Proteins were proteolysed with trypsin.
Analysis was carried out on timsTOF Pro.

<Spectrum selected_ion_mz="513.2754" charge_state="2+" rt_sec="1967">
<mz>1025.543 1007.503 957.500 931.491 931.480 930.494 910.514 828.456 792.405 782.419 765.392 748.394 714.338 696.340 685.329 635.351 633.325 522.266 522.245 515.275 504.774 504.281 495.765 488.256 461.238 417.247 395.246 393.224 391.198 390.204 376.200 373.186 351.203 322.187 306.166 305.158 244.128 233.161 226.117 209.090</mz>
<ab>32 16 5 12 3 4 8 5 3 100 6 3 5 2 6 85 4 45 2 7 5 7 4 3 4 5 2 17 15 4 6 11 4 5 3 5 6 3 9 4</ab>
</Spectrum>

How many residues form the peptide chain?
Residues: 8.

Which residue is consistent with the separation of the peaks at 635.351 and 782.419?
Here the gap is 147.068, a match for phenylalanine (F) with its residue mass of 147.068.

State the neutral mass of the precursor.
Computed: 1024.536 Da. Method: (m/z − 1.00728) × 2.

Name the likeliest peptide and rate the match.
DKFLEAFR (99%)

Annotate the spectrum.
226.117 = b2-H2O, 244.128 = b2, 305.158 = y2-NH3, 322.187 = y2, 373.186 = b3-H2O, 376.200 = y3-NH3, 390.204 = internal FLE, 391.198 = b3, 393.224 = y3, 461.238 = internal FLEA, 504.281 = b4, 522.266 = y4, 633.325 = b5, 635.351 = y5, 765.392 = y6-NH3, 782.419 = y6, 910.514 = y7, 1025.543 = p

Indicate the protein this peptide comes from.
TonB accessory protein exbB (exbB, A0A0H3CAE9), residues 123 to 130.